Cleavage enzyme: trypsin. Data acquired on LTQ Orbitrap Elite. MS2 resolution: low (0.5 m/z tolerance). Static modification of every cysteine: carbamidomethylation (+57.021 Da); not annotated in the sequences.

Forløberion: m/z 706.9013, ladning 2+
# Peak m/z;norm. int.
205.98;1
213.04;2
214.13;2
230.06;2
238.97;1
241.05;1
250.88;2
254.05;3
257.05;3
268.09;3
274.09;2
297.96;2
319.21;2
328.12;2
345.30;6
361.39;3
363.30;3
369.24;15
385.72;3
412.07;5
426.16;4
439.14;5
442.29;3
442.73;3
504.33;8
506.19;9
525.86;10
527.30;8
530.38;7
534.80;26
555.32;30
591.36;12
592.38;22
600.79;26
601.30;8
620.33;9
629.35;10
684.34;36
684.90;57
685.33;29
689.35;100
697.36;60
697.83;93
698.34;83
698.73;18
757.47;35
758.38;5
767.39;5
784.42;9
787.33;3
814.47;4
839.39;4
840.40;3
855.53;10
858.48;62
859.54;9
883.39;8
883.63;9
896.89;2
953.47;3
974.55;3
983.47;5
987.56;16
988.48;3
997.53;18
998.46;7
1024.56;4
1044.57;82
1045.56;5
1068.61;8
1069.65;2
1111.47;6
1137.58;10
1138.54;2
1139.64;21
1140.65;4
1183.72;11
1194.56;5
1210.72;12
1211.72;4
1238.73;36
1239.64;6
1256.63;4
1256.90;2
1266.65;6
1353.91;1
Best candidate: LVRGETGAVNAAVR (prob. 99%)
Formula: C59H105N21O19
Monoisotopic mass: 1411.7896 Da
Precursor error: -1.1 ppm
Backbone bonds with an ion: 11 of 13
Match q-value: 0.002
Measured neutral mass: 1411.788 Da
Specificity: one end was not made by the enzyme
Peak annotations: {"b2": 213.04, "y2": 274.09, "y3-NH3": 328.12, "y3": 345.30, "b3": 369.24, "b4": 426.16, "a5": 527.30, "y5": 530.38, "b11^2+": 534.80, "b5": 555.32, "y12^2+": 600.79, "y6": 629.35, "precursor-H2O^2+": 697.83, "y8": 757.47, "y8 M+1": 758.38, "b8-NH3": 767.39, "b8": 784.42, "a9": 855.53, "y9": 858.48, "y9 M+1": 859.54, "b9": 883.63, "y10": 987.56, "y10 M+1": 988.48, "b10": 997.53, "b10 M+1": 998.46, "y11": 1044.57, "y11 M+1": 1045.56, "b11": 1068.61, "b11 M+1": 1069.65, "b12": 1139.64, "b12 M+1": 1140.65, "y12-NH3": 1183.72, "a13": 1210.72, "b13": 1238.73, "b13 M+1": 1239.64}